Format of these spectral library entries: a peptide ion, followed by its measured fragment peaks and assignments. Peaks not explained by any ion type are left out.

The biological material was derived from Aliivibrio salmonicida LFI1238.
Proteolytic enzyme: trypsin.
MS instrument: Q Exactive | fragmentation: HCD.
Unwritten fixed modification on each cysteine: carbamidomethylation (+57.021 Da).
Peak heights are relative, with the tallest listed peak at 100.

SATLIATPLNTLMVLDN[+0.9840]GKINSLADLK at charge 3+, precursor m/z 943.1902
197.1284 13 internal TL-H2O
199.1804 13 internal LI-CO
201.1233 12 internal SL
211.1441 18 internal PL
215.1390 24 internal TL
216.0978 20 internal NT
227.1753 10 internal LI
228.1341 9 internal LN
242.1134 100 b3-H2O
260.1240 71 b3
260.1967 31 y2
311.1708 8 internal LNT-H2O
325.1870 39 internal PLN
328.1866 8 internal VLD
329.1812 12 internal LNT
345.2133 14 a4
355.1974 95 b4-H2O
373.2079 46 b4
375.2244 10 y3
426.2346 35 internal TPLN
446.2619 12 y4
458.2974 8 a5
468.2817 16 b5-H2O
486.2924 11 b5
539.3190 21 b6-H2O
640.3672 9 b7-H2O
646.3780 10 y6
670.3597 13 internal PLNTLM
760.4202 14 y7
873.5060 9 y8
1058.6210 35 y10
1085.5941 20 y20++
1136.1180 8 y21++
1171.6383 9 y22++
1173.6478 38 y11
1288.6752 27 y12
1401.7610 34 y13
1500.8290 22 y14
1631.8679 21 y15
Confidence: firm

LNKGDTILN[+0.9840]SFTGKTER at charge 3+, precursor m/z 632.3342
158.0923 21 y1-NH3
175.1189 100 y1
200.1393 66 a2
228.1342 31 b2
274.1031 29 internal GDT
346.1901 25 y6++
405.2089 33 y3
463.2405 27 y8++
556.6271 20 y15+++
590.3257 79 y5
629.3257 20 b6
691.3727 92 y6
725.3826 19 b7-NH3
770.3839 27 y14++
834.4339 24 y15++
838.4429 34 y7
925.4732 52 y8
1040.5032 65 y9
1153.5874 38 y10
Confidence: good

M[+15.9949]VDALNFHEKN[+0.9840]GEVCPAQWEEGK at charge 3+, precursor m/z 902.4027
186.1236 8 y2-H2O
204.1341 24 y2
219.1160 100 a2
247.1108 28 b2
267.1086 8 internal HE
285.1343 8 internal FH
297.1554 18 internal PAQ
298.1394 15 b3-CH4SO
300.1552 4 internal DAL
302.0979 6 internal N[+0.9840]GE
315.1657 18 y3-H2O
316.1292 4 internal WE
329.1273 6 internal CPA
333.1765 18 y3
344.1270 6 b3-H2O
362.1375 33 b3
369.1765 13 b4-CH4SO
395.2038 5 internal HEK
399.1769 4 internal NFH
433.1746 18 b4
444.2099 9 y4-H2O
457.1856 5 internal CPAQ
462.2190 17 y4
528.2197 5 internal NFHE
552.7430 6 y9++
612.2766 7 internal PAQWE
648.2981 32 y5
741.3181 6 internal PAQWEE
758.3450 5 y6-H2O
759.3302 8 y6-NH3
776.3558 12 y6
847.3934 9 y7
949.9201 5 y16++
1023.4504 4 y17++
1080.4738 6 y18++
1087.4537 5 y9-NH3
1104.4771 25 y9
1137.0168 4 y19++
1172.5389 7 y20++
1203.5476 10 y10
1221.5415 5 y21-NH3++
1230.0497 11 y21++
1230.5499 20 y21++ isotope
1389.6089 21 y12
1504.6378 17 y13
1632.7275 5 y14
1761.7700 4 b15
Confidence: firm